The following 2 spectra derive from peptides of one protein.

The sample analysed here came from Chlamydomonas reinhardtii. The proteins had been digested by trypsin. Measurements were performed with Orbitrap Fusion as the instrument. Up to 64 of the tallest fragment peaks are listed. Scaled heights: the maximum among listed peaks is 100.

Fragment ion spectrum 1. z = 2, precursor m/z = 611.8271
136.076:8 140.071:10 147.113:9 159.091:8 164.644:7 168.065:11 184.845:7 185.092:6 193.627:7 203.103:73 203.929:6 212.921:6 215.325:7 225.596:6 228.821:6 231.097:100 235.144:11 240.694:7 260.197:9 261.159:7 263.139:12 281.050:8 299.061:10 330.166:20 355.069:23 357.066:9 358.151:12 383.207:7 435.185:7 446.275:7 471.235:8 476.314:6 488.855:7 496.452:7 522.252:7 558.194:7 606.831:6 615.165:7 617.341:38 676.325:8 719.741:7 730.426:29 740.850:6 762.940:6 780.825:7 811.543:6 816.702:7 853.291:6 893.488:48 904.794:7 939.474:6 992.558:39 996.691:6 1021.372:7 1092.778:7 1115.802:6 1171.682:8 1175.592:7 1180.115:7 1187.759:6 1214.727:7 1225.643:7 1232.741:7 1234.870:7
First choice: TEVYIGNWLK
Match probability: 0.99
Fragment matches:
* 136.076 = imm Y
* 147.113 = y1
* 159.091 = imm W
* 203.103 = a2
* 231.097 = b2
* 235.144 = VY-CO internal
* 260.197 = y2
* 263.139 = VY internal
* 330.166 = b3
* 358.151 = GNW internal
* 446.275 = y3
* 471.235 = IGNW internal
* 617.341 = y5
* 730.426 = y6
* 893.488 = y7
* 992.558 = y8

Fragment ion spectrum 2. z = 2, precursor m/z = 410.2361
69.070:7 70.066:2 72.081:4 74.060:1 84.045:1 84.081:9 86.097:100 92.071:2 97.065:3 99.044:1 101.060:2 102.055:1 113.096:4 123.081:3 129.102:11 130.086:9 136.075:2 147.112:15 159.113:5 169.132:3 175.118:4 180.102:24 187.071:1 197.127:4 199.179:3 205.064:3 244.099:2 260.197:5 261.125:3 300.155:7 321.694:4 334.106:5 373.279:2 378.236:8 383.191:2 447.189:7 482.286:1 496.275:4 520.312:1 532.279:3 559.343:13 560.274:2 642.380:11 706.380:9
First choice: IM(+15.99)GELIK
Match probability: 0.99
Fragment matches:
* 84.045 = imm E-H2O
* 84.081 = imm K-NH3
* 86.097 = imm L/I
* 102.055 = imm E
* 129.102 = y1-H2O
* 130.086 = y1-NH3
* 147.112 = y1
* 187.071 = GE internal
* 197.127 = b2-CH4SO
* 205.064 = M(+15.99)G internal
* 260.197 = y2
* 261.125 = b2
* 300.155 = GEL internal
* 334.106 = M(+15.99)GE internal
* 373.279 = y3
* 378.236 = parent-CH4SO(2+)
* 383.191 = b4-CH4SO
* 447.189 = b4
* 496.275 = b5-CH4SO
* 532.279 = a5
* 559.343 = y5
* 560.274 = b5
* 642.380 = y6-CH4SO
* 706.380 = y6

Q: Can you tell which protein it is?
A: NADP-dependent oxidoreductase domain-containing protein (CHLRE_17g699900v5, A0A2K3CNV0).

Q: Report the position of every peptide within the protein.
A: TEVYIGNWLK (68-77), IMGELIK (180-186).

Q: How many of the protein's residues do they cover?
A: The covered part amounts to 17 of 367 residues (5%).